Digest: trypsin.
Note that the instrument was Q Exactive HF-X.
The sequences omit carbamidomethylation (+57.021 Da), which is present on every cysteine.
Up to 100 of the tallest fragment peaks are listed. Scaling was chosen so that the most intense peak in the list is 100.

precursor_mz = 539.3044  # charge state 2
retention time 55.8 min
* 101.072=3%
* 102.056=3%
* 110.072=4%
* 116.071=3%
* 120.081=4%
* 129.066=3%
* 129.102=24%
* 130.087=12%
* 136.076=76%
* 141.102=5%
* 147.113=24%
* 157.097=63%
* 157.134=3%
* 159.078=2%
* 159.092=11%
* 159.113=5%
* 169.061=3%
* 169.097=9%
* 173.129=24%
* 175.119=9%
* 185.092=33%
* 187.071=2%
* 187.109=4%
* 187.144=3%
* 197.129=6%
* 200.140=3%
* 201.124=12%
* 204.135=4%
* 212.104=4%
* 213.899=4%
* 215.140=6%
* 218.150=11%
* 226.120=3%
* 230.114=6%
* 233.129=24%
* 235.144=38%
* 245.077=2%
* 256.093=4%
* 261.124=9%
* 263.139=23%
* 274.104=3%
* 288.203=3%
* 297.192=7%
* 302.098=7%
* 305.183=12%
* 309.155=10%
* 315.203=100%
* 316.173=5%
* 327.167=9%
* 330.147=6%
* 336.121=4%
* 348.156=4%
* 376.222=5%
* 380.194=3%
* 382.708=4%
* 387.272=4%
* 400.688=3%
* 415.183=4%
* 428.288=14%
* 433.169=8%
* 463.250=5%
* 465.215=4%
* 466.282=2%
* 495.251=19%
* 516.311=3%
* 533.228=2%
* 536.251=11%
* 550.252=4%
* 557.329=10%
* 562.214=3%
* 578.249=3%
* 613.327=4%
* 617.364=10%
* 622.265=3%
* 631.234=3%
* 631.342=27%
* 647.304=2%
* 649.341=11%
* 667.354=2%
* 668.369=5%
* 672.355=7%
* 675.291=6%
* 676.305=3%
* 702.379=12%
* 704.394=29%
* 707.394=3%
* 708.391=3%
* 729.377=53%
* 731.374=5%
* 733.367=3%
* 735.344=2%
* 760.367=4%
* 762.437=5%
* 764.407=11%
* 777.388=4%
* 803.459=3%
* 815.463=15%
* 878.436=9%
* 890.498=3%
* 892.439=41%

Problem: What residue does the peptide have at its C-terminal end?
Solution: Lysine (K)

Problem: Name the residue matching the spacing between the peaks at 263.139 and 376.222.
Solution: That is a gap of 113.083, so it matches leucine or isoleucine (L/I) (residue mass 113.084).

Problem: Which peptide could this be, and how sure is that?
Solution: YVIAPASATGK
Confidence: high
Also possible: n/a

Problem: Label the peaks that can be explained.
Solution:
- y1-H2O, 129.102
- y1-NH3, 130.087
- imm. Y, 136.076
- y1, 147.113
- y2-NH3, 187.109
- y2, 204.135
- ASA-H2O internal, 212.104
- ASA internal, 230.114
- a2, 235.144
- b2, 263.139
- y3, 305.183
- y7²⁺, 316.173
- APAS internal, 327.167
- b3, 376.222
- y5, 463.250
- y7-H2O, 613.327
- y7, 631.342
- b7, 702.379
- y9, 815.463
Probable second peptide in the scan: SLTQLACASK (2+), giving b2 201.124, y4 465.215, y5 536.251, y7 777.388, y8 878.436